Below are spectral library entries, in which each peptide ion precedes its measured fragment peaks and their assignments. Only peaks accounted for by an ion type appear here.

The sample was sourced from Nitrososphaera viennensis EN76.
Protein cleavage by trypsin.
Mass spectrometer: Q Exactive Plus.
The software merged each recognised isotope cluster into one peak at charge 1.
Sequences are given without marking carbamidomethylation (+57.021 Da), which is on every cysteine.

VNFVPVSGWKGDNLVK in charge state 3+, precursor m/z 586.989
129.102 ... 15 [y1-H2O]
130.086 ... 7 [y1-NH3]
147.113 ... 18 [y1]
169.133 ... 25 [internal-VP-CO]
186.124 ... 8 [a2]
197.092 ... 14 [b2-NH3]
197.128 ... 16 [internal-VP]
214.119 ... 56 [b2]
219.149 ... 15 [internal-FV-CO]
228.135 ... 1 [internal-NL]
228.172 ... 1 [y2-H2O]
234.124 ... 10 [internal-NF-CO]
246.181 ... 7 [y2]
247.144 ... 4 [internal-FV]
262.119 ... 13 [internal-NF]
284.160 ... 5 [internal-PVS]
343.175 ... 1 [b3-H2O]
344.160 ... 1 [b3-NH3]
361.187 ... 28 [b3]
473.308 ... 6 [y4]
527.263 ... 3 [internal-PVSGW]
601.832 ... 1 [y11²⁺]
627.343 ... 2 [y6-H2O]
641.357 ... 1 [y12-H2O²⁺]
645.354 ... 10 [y6]
773.447 ... 8 [y7]
1016.554 ... 8 [y9]
1086.564 ... 1 [y10-NH3]
1103.584 ... 34 [y10]
1202.656 ... 4 [y11]
1299.705 ... 100 [y12]
1398.783 ... 8 [y13]
Confidence: high, 99%

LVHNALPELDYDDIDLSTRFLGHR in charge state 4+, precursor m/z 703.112
199.107 ... 15 [internal-PE-CO]
227.103 ... 33 [internal-PE]
229.118 ... 6 [internal-LD]
251.103 ... 18 [internal-DY-CO]
279.099 ... 4 [internal-DY]
323.145 ... 4 [internal-HNA]
350.218 ... 6 [b3]
394.125 ... 7 [internal-DYD]
436.229 ... 10 [internal-HNAL]
455.215 ... 24 [internal-PELD]
464.263 ... 3 [b4]
507.300 ... 4 [a5]
535.300 ... 49 [b5]
601.326 ... 23 [y10²⁺]
620.386 ... 8 [a6]
631.357 ... 4 [b6-NH3]
648.383 ... 100 [b6]
657.873 ... 25 [y11²⁺]
874.482 ... 33 [b8]
1024.492 ... 4 [y17-NH3²⁺]
1082.030 ... 3 [b19-H2O²⁺]
1082.520 ... 8 [b19-NH3²⁺]
1086.615 ... 26 [y9]
1429.755 ... 47 [y12]
1544.779 ... 74 [y13]
1707.842 ... 92 [y14]
1822.879 ... 73 [y15]
1935.952 ... 40 [y16]
Confidence: high, 99%

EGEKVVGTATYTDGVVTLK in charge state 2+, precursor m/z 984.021
187.071 ... 11 [b2]
260.196 ... 12 [y2]
298.103 ... 15 [b3-H2O]
361.245 ... 22 [y3]
444.208 ... 20 [b4]
460.310 ... 10 [y4]
525.269 ... 60 [b5-H2O]
543.277 ... 96 [b5]
616.404 ... 28 [y6]
624.332 ... 22 [b6-H2O]
642.342 ... 72 [b6]
995.527 ... 13 [y9]
1424.755 ... 100 [y14]
Confidence: high, 99%